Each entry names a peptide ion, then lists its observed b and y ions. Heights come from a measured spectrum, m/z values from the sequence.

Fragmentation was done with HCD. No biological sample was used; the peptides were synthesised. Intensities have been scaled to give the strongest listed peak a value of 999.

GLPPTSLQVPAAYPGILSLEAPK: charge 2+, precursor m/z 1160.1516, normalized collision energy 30
147.1128	20	y1
171.1128	21	b2
244.1656	270	y2
268.1656	80	b3
315.2027	119	y3
365.2183	7	b4
444.2453	55	y4
466.2660	22	b5
553.2980	64	b6
557.3293	28	y5
644.3614	95	y6
666.3821	119	b7
713.9006	7	y14(2+)
757.4454	70	y7
763.4349	33	y15(2+)
794.4407	141	b8
893.5091	463	b9
927.5222	8	y18(2+)
927.5510	8	y9
1024.6038	331	y10
1026.5724	20	y20(2+)
1075.0988	873	y21(2+)
1187.6670	96	y11
1258.7042	51	y12
1295.6995	20	b13
1329.7413	19	y13
1392.7522	22	b14
1426.7941	999	y14
1525.8624	120	y15
1653.9210	47	y16
1767.0051	19	y17
1854.0371	9	y18

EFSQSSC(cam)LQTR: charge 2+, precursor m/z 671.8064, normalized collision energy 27
175.1190	64	y1
276.1666	162	y2
277.1183	102	b2
364.1503	33	b3
404.2252	212	y3
490.2349	27	y8(2+)
492.2089	9	b4
517.3093	134	y4
533.7509	77	y9(2+)
579.2409	9	b5
607.2852	65	y10(2+)
677.3399	239	y5
764.3719	401	y6
851.4040	999	y7
979.4626	156	y8
1066.4946	338	y9

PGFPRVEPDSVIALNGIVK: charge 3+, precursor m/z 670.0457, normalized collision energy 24
147.1128	60	y1
155.0815	14	b2
246.1812	58	y2
302.1499	10	b3
322.2105	5	y6(2+)
357.7291	22	y7(2+)
359.2653	9	y3
392.2110	40	b7(2+)
414.2711	253	y8(2+)
416.2867	54	y4
440.7374	14	b8(2+)
463.8053	20	y9(2+)
498.2509	127	b9(2+)
530.3297	169	y5
541.7669	370	b10(2+)
555.3038	5	b5
591.3011	582	b11(2+)
613.3611	70	y12(2+)
643.4138	472	y6
647.8431	296	b12(2+)
654.3722	11	b6
683.3617	182	b13(2+)
714.4509	999	y7
739.9037	27	b14(2+)
783.4148	99	b7
796.9252	10	b15(2+)
825.4359	39	b16(2+)
827.5349	674	y8
853.9936	17	y16(2+)
881.9780	13	b17(2+)
926.6033	48	y9
995.4945	53	b9
1013.6354	39	y10
1082.5265	179	b10
1128.6624	10	y11
1181.5950	300	b11
1294.6790	9	b12
1365.7162	8	b13

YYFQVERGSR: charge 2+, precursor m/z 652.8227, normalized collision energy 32
175.1190	541	y1
262.1510	47	y2
302.6617	15	y5(2+)
319.1725	339	y3
327.1339	999	b2
352.1959	49	y6(2+)
416.2252	126	y7(2+)
474.2024	152	b3
475.2736	354	y4
489.7594	436	y8(2+)
571.2911	369	y9(2+)
602.2609	122	b4
604.3162	100	y5
701.3293	49	b5
703.3846	101	y6
830.3719	57	b6
831.4431	85	y7
978.5115	155	y8
986.4730	72	b7
1043.4945	15	b8
1130.5265	151	b9

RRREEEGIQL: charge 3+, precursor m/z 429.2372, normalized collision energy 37
132.1019	364	y1
235.1589	225	b3(2+)
299.6802	38	b4(2+)
313.2095	30	b2
364.2015	133	b5(2+)
428.7228	225	b6(2+)
457.2336	999	b7(2+)
513.7756	260	b8(2+)

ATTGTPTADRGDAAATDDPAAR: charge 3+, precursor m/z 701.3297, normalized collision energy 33
173.0921	92	b2
175.1190	88	y1
331.1612	9	b4
414.2459	999	y4
432.2089	10	b5
529.2617	119	b6
529.2729	119	y5
643.8022	92	b14(2+)
643.8078	92	y13(2+)
644.2998	75	y6
701.3464	452	b8
736.8398	44	y15(2+)
745.3475	73	y7
787.3581	60	b17(2+)
787.3637	60	y16(2+)
816.3734	67	b9
816.3846	67	y8
835.8901	746	y17(2+)
886.4139	74	y18(2+)
887.4218	35	y9
914.9246	162	y19(2+)
958.4589	65	y10
965.4485	155	y20(2+)
1130.5072	36	y12
1144.5229	9	b12

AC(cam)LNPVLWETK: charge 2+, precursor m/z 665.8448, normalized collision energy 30
147.1128	28	y1
232.0750	772	b2
248.1605	123	y2
345.1591	163	b3
377.2031	85	y3
436.7475	94	y7(2+)
459.2020	72	b4
493.7689	10	y8(2+)
556.2548	7	b5
563.2824	226	y4
655.3232	7	b6
676.3665	201	y5
768.4073	7	b7
775.4349	53	y6
872.4876	999	y7
954.4866	6	b8
986.5306	404	y8
1099.6146	317	y9

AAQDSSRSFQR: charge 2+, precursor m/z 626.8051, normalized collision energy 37
143.0815	193	b2
175.1190	498	y1
271.1401	82	b3
303.1775	68	y2
386.1670	44	b4
390.7092	41	y6(2+)
434.2252	999	y7(2+)
450.2459	75	y3
491.7387	97	y8(2+)
537.2780	241	y4
555.7679	75	y9(2+)
591.2865	77	y10(2+)
716.3322	57	b7
803.3642	27	b8
867.4431	23	y7
950.4326	85	b9
1078.4912	183	b10

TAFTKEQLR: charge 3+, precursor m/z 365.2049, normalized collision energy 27
173.0921	344	b2
175.1190	150	y1
288.2030	77	y2
320.1605	26	b3
337.2032	467	y5(2+)
387.7271	728	y6(2+)
416.2616	262	y3
461.2613	960	y7(2+)
496.7798	339	y8(2+)
545.3042	999	y4
673.3992	823	y5
774.4468	495	y6
921.5153	10	y7